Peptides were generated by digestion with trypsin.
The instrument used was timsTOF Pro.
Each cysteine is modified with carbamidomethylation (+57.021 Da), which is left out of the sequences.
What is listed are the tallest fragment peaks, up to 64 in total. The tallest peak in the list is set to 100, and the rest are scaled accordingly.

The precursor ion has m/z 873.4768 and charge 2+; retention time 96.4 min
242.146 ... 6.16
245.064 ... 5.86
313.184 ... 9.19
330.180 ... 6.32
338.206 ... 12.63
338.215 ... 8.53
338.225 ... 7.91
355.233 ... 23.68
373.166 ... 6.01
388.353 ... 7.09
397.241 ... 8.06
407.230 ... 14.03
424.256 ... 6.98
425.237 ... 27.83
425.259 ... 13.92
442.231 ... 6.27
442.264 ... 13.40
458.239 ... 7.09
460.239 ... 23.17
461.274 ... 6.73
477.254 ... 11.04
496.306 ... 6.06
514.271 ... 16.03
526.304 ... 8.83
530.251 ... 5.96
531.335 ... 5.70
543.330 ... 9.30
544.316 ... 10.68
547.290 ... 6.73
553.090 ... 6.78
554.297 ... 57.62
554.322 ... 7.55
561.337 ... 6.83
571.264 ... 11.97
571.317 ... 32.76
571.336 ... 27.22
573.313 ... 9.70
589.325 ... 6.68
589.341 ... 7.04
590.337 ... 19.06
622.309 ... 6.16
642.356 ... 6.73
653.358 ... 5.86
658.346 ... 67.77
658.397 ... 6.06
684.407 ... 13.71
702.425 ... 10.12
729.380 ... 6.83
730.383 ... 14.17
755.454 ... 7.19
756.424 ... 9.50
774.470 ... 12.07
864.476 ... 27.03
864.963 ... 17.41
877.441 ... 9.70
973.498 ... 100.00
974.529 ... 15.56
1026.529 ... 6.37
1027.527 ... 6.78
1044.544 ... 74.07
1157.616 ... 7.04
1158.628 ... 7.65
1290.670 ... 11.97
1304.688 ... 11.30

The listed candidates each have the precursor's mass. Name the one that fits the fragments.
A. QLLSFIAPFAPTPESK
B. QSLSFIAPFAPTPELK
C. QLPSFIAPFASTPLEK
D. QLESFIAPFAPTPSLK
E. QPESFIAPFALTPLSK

A, i.e. QLLSFIAPFAPTPESK.

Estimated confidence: near certain, 99%
Assignments:
242.146 → b2
338.206 → b3-NH3
355.233 → b3
424.256 → b4-H2O
425.237 → b4-NH3
442.231 → y4-H2O
442.264 → b4
460.239 → y4
461.274 → internal-LLSF
561.337 → a5
571.317 → b5-H2O
589.341 → b5
658.346 → y6
684.407 → b6-H2O
702.425 → b6
729.380 → y7
755.454 → b7-H2O
756.424 → b7-NH3
864.476 → precursor-H2O++
864.963 → precursor-NH3++
973.498 → y9
1026.529 → y10-H2O
1027.527 → y10-NH3
1044.544 → y10
1157.616 → y11
1158.628 → y11 isotope
1304.688 → y12